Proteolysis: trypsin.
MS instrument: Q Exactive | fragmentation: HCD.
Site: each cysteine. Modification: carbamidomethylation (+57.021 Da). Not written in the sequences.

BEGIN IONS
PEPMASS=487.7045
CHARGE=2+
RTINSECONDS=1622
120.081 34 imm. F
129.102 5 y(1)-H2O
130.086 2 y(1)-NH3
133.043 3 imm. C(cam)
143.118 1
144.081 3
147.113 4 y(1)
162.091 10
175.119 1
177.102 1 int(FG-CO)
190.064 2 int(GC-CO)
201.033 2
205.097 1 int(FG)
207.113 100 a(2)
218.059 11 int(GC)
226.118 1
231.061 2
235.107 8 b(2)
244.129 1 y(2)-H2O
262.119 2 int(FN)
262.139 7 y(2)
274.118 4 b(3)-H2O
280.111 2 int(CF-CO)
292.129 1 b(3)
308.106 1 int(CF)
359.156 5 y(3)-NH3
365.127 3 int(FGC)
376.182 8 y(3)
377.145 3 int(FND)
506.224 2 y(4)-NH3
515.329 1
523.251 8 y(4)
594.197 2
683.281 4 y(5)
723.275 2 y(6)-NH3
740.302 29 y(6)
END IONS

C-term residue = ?
K = lysine.

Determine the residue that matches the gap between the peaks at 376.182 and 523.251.
Delta = 147.069; match: phenylalanine (F) (residue mass 147.068).

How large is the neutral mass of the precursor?
(m/z − 1.00728) × 2 = 973.394 Da.

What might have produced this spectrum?
SFGCFNDK - near certain, 99%

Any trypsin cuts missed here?
Count: 0.

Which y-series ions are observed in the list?
y1, y2, y3, y4, y5 and y6.

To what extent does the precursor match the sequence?
The error is -2.0 ppm, given a calculated m/z of 487.7055.

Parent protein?
WSC domain-containing protein (BOX15_Mlig032065g1, A0A267G580), residues 736 to 743; the same sequence is also encoded elsewhere (other genes: 4).